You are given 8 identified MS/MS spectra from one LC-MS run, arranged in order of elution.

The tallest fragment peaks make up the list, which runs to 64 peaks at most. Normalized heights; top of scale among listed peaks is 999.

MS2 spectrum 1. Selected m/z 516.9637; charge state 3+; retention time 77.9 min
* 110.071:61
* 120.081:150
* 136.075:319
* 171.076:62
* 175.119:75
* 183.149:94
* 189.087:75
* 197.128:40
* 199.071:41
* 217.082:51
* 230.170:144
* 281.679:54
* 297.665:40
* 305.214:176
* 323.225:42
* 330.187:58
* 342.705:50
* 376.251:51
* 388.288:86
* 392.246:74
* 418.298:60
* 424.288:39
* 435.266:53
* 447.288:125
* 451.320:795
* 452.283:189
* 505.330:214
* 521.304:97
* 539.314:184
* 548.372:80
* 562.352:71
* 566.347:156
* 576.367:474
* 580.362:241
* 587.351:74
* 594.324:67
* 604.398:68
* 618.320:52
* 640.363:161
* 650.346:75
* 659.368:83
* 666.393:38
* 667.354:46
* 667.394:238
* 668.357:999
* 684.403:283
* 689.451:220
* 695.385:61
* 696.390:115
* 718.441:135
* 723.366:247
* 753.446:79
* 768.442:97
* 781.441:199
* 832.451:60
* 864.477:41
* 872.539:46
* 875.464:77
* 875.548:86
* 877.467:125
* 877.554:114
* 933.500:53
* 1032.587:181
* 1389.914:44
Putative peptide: [TMTpro]-FSELTSEK[TMTpro] [99%]
Modified residues: a TMTpro tag on the N-terminus and a TMTpro tag on K8; Molecular formula: C57[13C]14H115N11[15N]4O22; Mass error: +0.0 ppm; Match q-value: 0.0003
Peak annotations:
* 110.071:61 ?
* 120.081:150 F immonium
* 136.075:319 ?
* 171.076:62 int. TS-18
* 175.119:75 ?
* 183.149:94 ?
* 189.087:75 int. TS
* 197.128:40 ?
* 199.071:41 int. SE-18
* 217.082:51 int. SE
* 230.170:144 ?
* 281.679:54 y2-18^2
* 297.665:40 ?
* 305.214:176 cleaved tag
* 323.225:42 ?
* 330.187:58 ?
* 342.705:50 ?
* 376.251:51 ?
* 388.288:86 ?
* 392.246:74 ?
* 418.298:60 ?
* 424.288:39 a1
* 435.266:53 ?
* 447.288:125 ?
* 451.320:795 y1
* 452.283:189 b1
* 505.330:214 ?
* 521.304:97 b2-18
* 539.314:184 b2
* 548.372:80 ?
* 562.352:71 y2-18
* 566.347:156 ?
* 576.367:474 ?
* 580.362:241 y2
* 587.351:74 ?
* 594.324:67 ?
* 604.398:68 ?
* 618.320:52 ?
* 640.363:161 a3
* 650.346:75 b3-18
* 659.368:83 ?
* 666.393:38 ?
* 667.354:46 ?
* 667.394:238 y3
* 668.357:999 b3
* 684.403:283 ?
* 689.451:220 ?
* 695.385:61 ?
* 696.390:115 ?
* 718.441:135 ?
* 723.366:247 ?
* 753.446:79 a4
* 768.442:97 y4
* 781.441:199 b4
* 832.451:60 ?
* 864.477:41 b5-18
* 872.539:46 ?
* 875.464:77 ?
* 875.548:86 ?
* 877.467:125 ?
* 877.554:114 ?
* 933.500:53 ?
* 1032.587:181 ?
* 1389.914:44 ?

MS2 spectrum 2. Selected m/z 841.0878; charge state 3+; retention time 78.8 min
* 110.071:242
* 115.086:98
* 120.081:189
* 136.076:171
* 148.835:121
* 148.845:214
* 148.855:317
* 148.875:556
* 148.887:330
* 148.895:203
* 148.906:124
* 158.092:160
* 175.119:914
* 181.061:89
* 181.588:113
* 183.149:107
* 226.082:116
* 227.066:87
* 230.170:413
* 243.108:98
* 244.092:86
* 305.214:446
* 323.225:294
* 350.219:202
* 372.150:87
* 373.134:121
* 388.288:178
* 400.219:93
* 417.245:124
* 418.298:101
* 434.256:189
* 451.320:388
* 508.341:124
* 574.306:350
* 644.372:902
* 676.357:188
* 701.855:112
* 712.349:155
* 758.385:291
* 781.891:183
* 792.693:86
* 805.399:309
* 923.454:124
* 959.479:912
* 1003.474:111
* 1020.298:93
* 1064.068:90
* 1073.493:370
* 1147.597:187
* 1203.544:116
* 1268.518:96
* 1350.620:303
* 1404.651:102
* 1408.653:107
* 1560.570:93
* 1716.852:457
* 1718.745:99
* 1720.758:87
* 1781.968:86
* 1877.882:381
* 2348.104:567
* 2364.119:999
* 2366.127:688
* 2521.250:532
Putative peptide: [TMTpro]-ENQEPLRFEDAEDQVLER [99%]
Modified residues: a TMTpro tag on the N-terminus; Molecular formula: C101[13C]7H170N28[15N]2O39; Mass error: -0.1 ppm; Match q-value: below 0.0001
Peak annotations:
* 110.071:242 ?
* 115.086:98 ?
* 120.081:189 F immonium
* 136.076:171 ?
* 148.835:121 ?
* 148.845:214 ?
* 148.855:317 ?
* 148.875:556 ?
* 148.887:330 ?
* 148.895:203 ?
* 148.906:124 ?
* 158.092:160 y1-17
* 175.119:914 y1
* 181.061:89 ?
* 181.588:113 ?
* 183.149:107 ?
* 226.082:116 ?
* 227.066:87 ?
* 230.170:413 ?
* 243.108:98 ?
* 244.092:86 ?
* 305.214:446 cleaved tag
* 323.225:294 ?
* 350.219:202 ?
* 372.150:87 int. NQE
* 373.134:121 int. EDQ
* 388.288:178 ?
* 400.219:93 y3-17
* 417.245:124 y3
* 418.298:101 ?
* 434.256:189 b1
* 451.320:388 ?
* 508.341:124 ?
* 574.306:350 ?
* 644.372:902 y5
* 676.357:188 b3
* 701.855:112 ?
* 712.349:155 ?
* 758.385:291 int. PLRFED
* 781.891:183 b10^2
* 792.693:86 ?
* 805.399:309 b4
* 923.454:124 y15^2
* 959.479:912 y8
* 1003.474:111 b14^2
* 1020.298:93 ?
* 1064.068:90 ?
* 1073.493:370 ?
* 1147.597:187 ?
* 1203.544:116 y10
* 1268.518:96 ?
* 1350.620:303 y11
* 1404.651:102 ?
* 1408.653:107 ?
* 1560.570:93 ?
* 1716.852:457 y14
* 1718.745:99 ?
* 1720.758:87 ?
* 1781.968:86 ?
* 1877.882:381 b13
* 2348.104:567 ?
* 2364.119:999 ?
* 2366.127:688 ?
* 2521.250:532 parent

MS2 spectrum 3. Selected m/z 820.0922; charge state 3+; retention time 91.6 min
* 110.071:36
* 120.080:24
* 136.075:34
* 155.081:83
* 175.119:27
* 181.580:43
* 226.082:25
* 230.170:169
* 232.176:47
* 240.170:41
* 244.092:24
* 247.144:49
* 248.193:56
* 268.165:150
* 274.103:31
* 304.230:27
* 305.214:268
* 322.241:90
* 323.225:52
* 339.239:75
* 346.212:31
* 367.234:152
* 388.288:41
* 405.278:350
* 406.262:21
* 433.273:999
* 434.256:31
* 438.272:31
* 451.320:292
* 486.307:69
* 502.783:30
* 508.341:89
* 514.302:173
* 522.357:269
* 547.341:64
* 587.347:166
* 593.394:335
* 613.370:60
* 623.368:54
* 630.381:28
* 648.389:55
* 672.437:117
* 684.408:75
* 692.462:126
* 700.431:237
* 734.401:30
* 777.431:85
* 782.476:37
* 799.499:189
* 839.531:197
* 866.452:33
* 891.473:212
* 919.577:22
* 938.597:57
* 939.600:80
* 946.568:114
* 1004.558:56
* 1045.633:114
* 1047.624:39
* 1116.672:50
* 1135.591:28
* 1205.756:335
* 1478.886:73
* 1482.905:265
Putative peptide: [TMTpro]-EITENLMATGDLDQDGK[TMTpro] [90%]
Modified residues: a TMTpro tag on the N-terminus and a TMTpro tag on K17; Molecular formula: C91[13C]14H174N22[15N]4O38S; Mass error: -0.3 ppm; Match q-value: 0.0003
Peak annotations:
* 110.071:36 ?
* 120.080:24 ?
* 136.075:34 ?
* 155.081:83 ?
* 175.119:27 ?
* 181.580:43 ?
* 226.082:25 ?
* 230.170:169 ?
* 232.176:47 ?
* 240.170:41 ?
* 244.092:24 ?
* 247.144:49 ?
* 248.193:56 ?
* 268.165:150 ?
* 274.103:31 ?
* 304.230:27 ?
* 305.214:268 cleaved tag
* 322.241:90 ?
* 323.225:52 ?
* 339.239:75 ?
* 346.212:31 ?
* 367.234:152 ?
* 388.288:41 ?
* 405.278:350 ?
* 406.262:21 a1
* 433.273:999 ?
* 434.256:31 b1
* 438.272:31 ?
* 451.320:292 y1
* 486.307:69 ?
* 502.783:30 ?
* 508.341:89 y2
* 514.302:173 ?
* 522.357:269 ?
* 547.341:64 b2
* 587.347:166 ?
* 593.394:335 ?
* 613.370:60 ?
* 623.368:54 y3
* 630.381:28 b3-18
* 648.389:55 b3
* 672.437:117 ?
* 684.408:75 ?
* 692.462:126 ?
* 700.431:237 ?
* 734.401:30 y4-17
* 777.431:85 b4
* 782.476:37 ?
* 799.499:189 ?
* 839.531:197 ?
* 866.452:33 y5
* 891.473:212 b5
* 919.577:22 ?
* 938.597:57 ?
* 939.600:80 ?
* 946.568:114 ?
* 1004.558:56 b6
* 1045.633:114 ?
* 1047.624:39 ?
* 1116.672:50 ?
* 1135.591:28 b7
* 1205.756:335 ?
* 1478.886:73 ?
* 1482.905:265 ?

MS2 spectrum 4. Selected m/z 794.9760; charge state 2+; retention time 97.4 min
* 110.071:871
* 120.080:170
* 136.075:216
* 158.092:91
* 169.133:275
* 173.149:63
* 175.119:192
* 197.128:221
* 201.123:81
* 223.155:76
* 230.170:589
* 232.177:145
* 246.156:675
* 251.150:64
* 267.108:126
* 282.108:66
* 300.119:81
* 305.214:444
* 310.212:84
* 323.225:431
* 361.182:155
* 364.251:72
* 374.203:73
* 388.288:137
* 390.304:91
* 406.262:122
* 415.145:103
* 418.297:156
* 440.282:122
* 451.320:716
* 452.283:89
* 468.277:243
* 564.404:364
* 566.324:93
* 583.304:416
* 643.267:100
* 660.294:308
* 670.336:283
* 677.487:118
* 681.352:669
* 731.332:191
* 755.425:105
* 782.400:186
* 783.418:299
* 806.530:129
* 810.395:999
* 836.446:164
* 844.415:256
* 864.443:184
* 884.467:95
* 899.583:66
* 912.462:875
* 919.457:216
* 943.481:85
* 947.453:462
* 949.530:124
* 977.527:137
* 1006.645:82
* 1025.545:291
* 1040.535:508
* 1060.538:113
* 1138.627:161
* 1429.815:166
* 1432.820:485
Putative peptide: [TMTpro]-YDSLEILK[TMTpro] [99%]
Modified residues: a TMTpro tag on the N-terminus and a TMTpro tag on K8; Molecular formula: C61[13C]14H123N11[15N]4O21; Mass error: +0.3 ppm; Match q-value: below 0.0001
Peak annotations:
* 110.071:871 ?
* 120.080:170 ?
* 136.075:216 Y immonium
* 158.092:91 ?
* 169.133:275 ?
* 173.149:63 ?
* 175.119:192 ?
* 197.128:221 ?
* 201.123:81 ?
* 223.155:76 ?
* 230.170:589 ?
* 232.177:145 ?
* 246.156:675 ?
* 251.150:64 ?
* 267.108:126 ?
* 282.108:66 ?
* 300.119:81 ?
* 305.214:444 cleaved tag
* 310.212:84 ?
* 323.225:431 ?
* 361.182:155 ?
* 364.251:72 ?
* 374.203:73 ?
* 388.288:137 ?
* 390.304:91 ?
* 406.262:122 ?
* 415.145:103 ?
* 418.297:156 ?
* 440.282:122 a1
* 451.320:716 y1
* 452.283:89 ?
* 468.277:243 b1
* 564.404:364 y2
* 566.324:93 ?
* 583.304:416 b2
* 643.267:100 ?
* 660.294:308 ?
* 670.336:283 b3
* 677.487:118 y3
* 681.352:669 ?
* 731.332:191 ?
* 755.425:105 a4
* 782.400:186 ?
* 783.418:299 b4
* 806.530:129 y4
* 810.395:999 ?
* 836.446:164 ?
* 844.415:256 ?
* 864.443:184 ?
* 884.467:95 a5
* 899.583:66 ?
* 912.462:875 b5
* 919.457:216 ?
* 943.481:85 ?
* 947.453:462 ?
* 949.530:124 ?
* 977.527:137 ?
* 1006.645:82 y6
* 1025.545:291 b6
* 1040.535:508 ?
* 1060.538:113 ?
* 1138.627:161 b7
* 1429.815:166 ?
* 1432.820:485 ?

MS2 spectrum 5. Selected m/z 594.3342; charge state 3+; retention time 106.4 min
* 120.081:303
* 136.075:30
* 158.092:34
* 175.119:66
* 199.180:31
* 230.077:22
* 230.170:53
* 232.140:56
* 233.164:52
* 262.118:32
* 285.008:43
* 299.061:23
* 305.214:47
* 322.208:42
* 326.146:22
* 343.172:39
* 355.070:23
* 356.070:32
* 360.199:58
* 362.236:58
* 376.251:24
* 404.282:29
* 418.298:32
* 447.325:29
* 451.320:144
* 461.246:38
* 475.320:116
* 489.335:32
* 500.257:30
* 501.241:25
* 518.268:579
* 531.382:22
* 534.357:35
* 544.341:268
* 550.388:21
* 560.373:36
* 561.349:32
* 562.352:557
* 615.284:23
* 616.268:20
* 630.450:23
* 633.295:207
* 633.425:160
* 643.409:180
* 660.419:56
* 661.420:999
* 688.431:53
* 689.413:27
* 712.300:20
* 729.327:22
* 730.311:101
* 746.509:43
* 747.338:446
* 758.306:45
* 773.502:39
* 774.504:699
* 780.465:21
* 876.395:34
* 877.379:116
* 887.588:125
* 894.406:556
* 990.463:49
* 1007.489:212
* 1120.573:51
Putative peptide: [TMTpro]-GLSVLLFNDGTQGR [99%]
Modified residues: a TMTpro tag on the N-terminus; Molecular formula: C72[13C]7H130N20[15N]2O24; Mass error: +0.2 ppm; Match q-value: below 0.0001
Peak annotations:
* 120.081:303 F immonium
* 136.075:30 ?
* 158.092:34 y1-17
* 175.119:66 y1
* 199.180:31 ?
* 230.077:22 int. ND
* 230.170:53 ?
* 232.140:56 y2
* 233.164:52 ?
* 262.118:32 int. FN
* 285.008:43 ?
* 299.061:23 ?
* 305.214:47 cleaved tag
* 322.208:42 ?
* 326.146:22 ?
* 343.172:39 y3-17
* 355.070:23 ?
* 356.070:32 ?
* 360.199:58 y3
* 362.236:58 b1
* 376.251:24 ?
* 404.282:29 ?
* 418.298:32 ?
* 447.325:29 a2
* 451.320:144 ?
* 461.246:38 y4
* 475.320:116 b2
* 489.335:32 ?
* 500.257:30 y5-18
* 501.241:25 y5-17
* 518.268:579 y5
* 531.382:22 ?
* 534.357:35 a3
* 544.341:268 b3-18
* 550.388:21 ?
* 560.373:36 ?
* 561.349:32 ?
* 562.352:557 b3
* 615.284:23 y6-18
* 616.268:20 y6-17
* 630.450:23 ?
* 633.295:207 y6
* 633.425:160 a4
* 643.409:180 b4-18
* 660.419:56 ?
* 661.420:999 b4
* 688.431:53 ?
* 689.413:27 ?
* 712.300:20 ?
* 729.327:22 y7-18
* 730.311:101 y7-17
* 746.509:43 a5
* 747.338:446 y7
* 758.306:45 ?
* 773.502:39 ?
* 774.504:699 b5
* 780.465:21 ?
* 876.395:34 y8-18
* 877.379:116 y8-17
* 887.588:125 b6
* 894.406:556 y8
* 990.463:49 y9-17
* 1007.489:212 y9
* 1120.573:51 y10

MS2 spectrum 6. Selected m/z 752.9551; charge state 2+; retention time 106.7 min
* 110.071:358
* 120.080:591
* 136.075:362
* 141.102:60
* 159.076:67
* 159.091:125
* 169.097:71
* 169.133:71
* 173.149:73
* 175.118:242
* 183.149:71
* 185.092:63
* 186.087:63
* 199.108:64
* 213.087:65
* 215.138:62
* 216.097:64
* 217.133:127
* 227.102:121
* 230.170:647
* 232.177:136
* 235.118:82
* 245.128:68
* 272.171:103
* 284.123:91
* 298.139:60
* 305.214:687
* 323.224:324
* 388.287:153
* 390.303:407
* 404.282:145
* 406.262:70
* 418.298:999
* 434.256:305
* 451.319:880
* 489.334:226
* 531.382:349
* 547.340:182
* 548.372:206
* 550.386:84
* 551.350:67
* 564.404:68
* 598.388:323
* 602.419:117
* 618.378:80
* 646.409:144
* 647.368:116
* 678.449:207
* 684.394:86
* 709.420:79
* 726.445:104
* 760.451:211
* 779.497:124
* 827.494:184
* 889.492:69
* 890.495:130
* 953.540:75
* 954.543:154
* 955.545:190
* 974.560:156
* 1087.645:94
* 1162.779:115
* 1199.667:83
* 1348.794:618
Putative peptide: [TMTpro]-ELVNFFK[TMTpro] [98%]
Modified residues: a TMTpro tag on the N-terminus and a TMTpro tag on K7; Molecular formula: C60[13C]14H115N11[15N]4O17; Mass error: +0.7 ppm; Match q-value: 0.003
Peak annotations:
* 110.071:358 ?
* 120.080:591 F immonium
* 136.075:362 ?
* 141.102:60 ?
* 159.076:67 ?
* 159.091:125 ?
* 169.097:71 ?
* 169.133:71 ?
* 173.149:73 ?
* 175.118:242 ?
* 183.149:71 ?
* 185.092:63 ?
* 186.087:63 ?
* 199.108:64 ?
* 213.087:65 ?
* 215.138:62 ?
* 216.097:64 ?
* 217.133:127 ?
* 227.102:121 ?
* 230.170:647 ?
* 232.177:136 ?
* 235.118:82 ?
* 245.128:68 ?
* 272.171:103 ?
* 284.123:91 ?
* 298.139:60 ?
* 305.214:687 cleaved tag
* 323.224:324 ?
* 388.287:153 ?
* 390.303:407 ?
* 404.282:145 ?
* 406.262:70 a1
* 418.298:999 ?
* 434.256:305 b1
* 451.319:880 y1
* 489.334:226 ?
* 531.382:349 ?
* 547.340:182 b2
* 548.372:206 ?
* 550.386:84 ?
* 551.350:67 ?
* 564.404:68 ?
* 598.388:323 y2
* 602.419:117 ?
* 618.378:80 ?
* 646.409:144 b3
* 647.368:116 ?
* 678.449:207 ?
* 684.394:86 ?
* 709.420:79 ?
* 726.445:104 ?
* 760.451:211 b4
* 779.497:124 ?
* 827.494:184 ?
* 889.492:69 ?
* 890.495:130 b5-17
* 953.540:75 ?
* 954.543:154 ?
* 955.545:190 ?
* 974.560:156 ?
* 1087.645:94 ?
* 1162.779:115 ?
* 1199.667:83 ?
* 1348.794:618 ?

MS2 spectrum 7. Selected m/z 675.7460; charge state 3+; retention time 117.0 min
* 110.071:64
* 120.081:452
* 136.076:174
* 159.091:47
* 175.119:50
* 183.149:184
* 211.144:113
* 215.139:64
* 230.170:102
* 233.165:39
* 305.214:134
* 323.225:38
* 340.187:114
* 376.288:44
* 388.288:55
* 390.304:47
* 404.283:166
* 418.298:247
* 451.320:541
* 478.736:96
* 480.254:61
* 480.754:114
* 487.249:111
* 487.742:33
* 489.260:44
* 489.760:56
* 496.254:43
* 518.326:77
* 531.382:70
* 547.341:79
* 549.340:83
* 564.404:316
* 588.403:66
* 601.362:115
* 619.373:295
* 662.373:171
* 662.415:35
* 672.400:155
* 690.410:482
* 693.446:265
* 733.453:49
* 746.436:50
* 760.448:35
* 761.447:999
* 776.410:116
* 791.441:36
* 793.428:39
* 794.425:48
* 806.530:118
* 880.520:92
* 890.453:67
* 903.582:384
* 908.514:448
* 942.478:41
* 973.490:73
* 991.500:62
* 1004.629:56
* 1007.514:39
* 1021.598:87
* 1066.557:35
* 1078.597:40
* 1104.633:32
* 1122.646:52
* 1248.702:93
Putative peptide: [TMTpro]-VNTAAFLTPLELK[TMTpro] [99%]
Modified residues: a TMTpro tag on the N-terminus and a TMTpro tag on K13; Molecular formula: C82[13C]14H159N17[15N]4O25; Mass error: -0.3 ppm; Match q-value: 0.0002
Peak annotations:
* 110.071:64 ?
* 120.081:452 F immonium
* 136.076:174 ?
* 159.091:47 ?
* 175.119:50 ?
* 183.149:184 int. PL-28
* 211.144:113 int. PL
* 215.139:64 int. LT
* 230.170:102 ?
* 233.165:39 ?
* 305.214:134 cleaved tag
* 323.225:38 ?
* 340.187:114 int. PLE
* 376.288:44 a1
* 388.288:55 ?
* 390.304:47 ?
* 404.283:166 b1
* 418.298:247 ?
* 451.320:541 y1
* 478.736:96 ?
* 480.254:61 ?
* 480.754:114 ?
* 487.249:111 ?
* 487.742:33 ?
* 489.260:44 ?
* 489.760:56 ?
* 496.254:43 ?
* 518.326:77 b2
* 531.382:70 ?
* 547.341:79 ?
* 549.340:83 ?
* 564.404:316 y2
* 588.403:66 ?
* 601.362:115 b3-18
* 619.373:295 b3
* 662.373:171 ?
* 662.415:35 a4
* 672.400:155 b4-18
* 690.410:482 b4
* 693.446:265 y3
* 733.453:49 a5
* 746.436:50 ?
* 760.448:35 ?
* 761.447:999 b5
* 776.410:116 ?
* 791.441:36 ?
* 793.428:39 ?
* 794.425:48 ?
* 806.530:118 y4
* 880.520:92 a6
* 890.453:67 ?
* 903.582:384 y5
* 908.514:448 b6
* 942.478:41 ?
* 973.490:73 ?
* 991.500:62 ?
* 1004.629:56 y6
* 1007.514:39 ?
* 1021.598:87 b7
* 1066.557:35 ?
* 1078.597:40 ?
* 1104.633:32 b8-18
* 1122.646:52 b8
* 1248.702:93 ?

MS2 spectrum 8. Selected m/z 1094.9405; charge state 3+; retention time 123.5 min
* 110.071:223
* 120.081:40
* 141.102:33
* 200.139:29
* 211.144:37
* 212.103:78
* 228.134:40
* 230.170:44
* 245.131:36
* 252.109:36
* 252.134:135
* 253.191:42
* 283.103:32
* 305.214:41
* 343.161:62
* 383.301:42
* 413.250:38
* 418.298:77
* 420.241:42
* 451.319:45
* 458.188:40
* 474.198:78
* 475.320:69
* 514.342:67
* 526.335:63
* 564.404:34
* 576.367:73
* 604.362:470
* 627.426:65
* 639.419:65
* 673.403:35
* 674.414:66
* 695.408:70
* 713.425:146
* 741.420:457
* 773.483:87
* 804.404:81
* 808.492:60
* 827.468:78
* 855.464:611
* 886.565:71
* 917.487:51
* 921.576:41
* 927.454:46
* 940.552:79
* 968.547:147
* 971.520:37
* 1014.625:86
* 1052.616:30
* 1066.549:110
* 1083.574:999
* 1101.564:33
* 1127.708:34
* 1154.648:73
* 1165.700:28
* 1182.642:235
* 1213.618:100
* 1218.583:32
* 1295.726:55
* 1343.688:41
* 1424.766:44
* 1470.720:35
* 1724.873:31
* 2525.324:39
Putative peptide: [TMTpro]-QLQVLAGIYPIAQIQEPYTSVGYLASR [90%]
Modified residues: a TMTpro tag on the N-terminus; Molecular formula: C145[13C]7H241N35[15N]2O43; Mass error: +0.4 ppm; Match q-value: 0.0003
Peak annotations:
* 110.071:223 ?
* 120.081:40 ?
* 141.102:33 ?
* 200.139:29 ?
* 211.144:37 ?
* 212.103:78 ?
* 228.134:40 ?
* 230.170:44 ?
* 245.131:36 ?
* 252.109:36 ?
* 252.134:135 ?
* 253.191:42 ?
* 283.103:32 ?
* 305.214:41 cleaved tag
* 343.161:62 ?
* 383.301:42 ?
* 413.250:38 ?
* 418.298:77 ?
* 420.241:42 ?
* 451.319:45 ?
* 458.188:40 ?
* 474.198:78 ?
* 475.320:69 ?
* 514.342:67 ?
* 526.335:63 ?
* 564.404:34 ?
* 576.367:73 ?
* 604.362:470 ?
* 627.426:65 ?
* 639.419:65 ?
* 673.403:35 ?
* 674.414:66 b3
* 695.408:70 ?
* 713.425:146 ?
* 741.420:457 ?
* 773.483:87 b4
* 804.404:81 ?
* 808.492:60 ?
* 827.468:78 ?
* 855.464:611 ?
* 886.565:71 b5
* 917.487:51 ?
* 921.576:41 ?
* 927.454:46 ?
* 940.552:79 ?
* 968.547:147 ?
* 971.520:37 ?
* 1014.625:86 b7
* 1052.616:30 ?
* 1066.549:110 ?
* 1083.574:999 ?
* 1101.564:33 ?
* 1127.708:34 b8
* 1154.648:73 ?
* 1165.700:28 ?
* 1182.642:235 ?
* 1213.618:100 y11
* 1218.583:32 ?
* 1295.726:55 ?
* 1343.688:41 ?
* 1424.766:44 ?
* 1470.720:35 y13
* 1724.873:31 ?
* 2525.324:39 ?

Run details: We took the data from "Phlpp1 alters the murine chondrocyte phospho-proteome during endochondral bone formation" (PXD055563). Species sampled: Mus musculus. Recorded for this sample: material: chondrocytes; extract: total protein (unenriched); fraction: 06. Protein digestion was performed with trypsin. Tandem mass spectra were obtained on Orbitrap Fusion Lumos.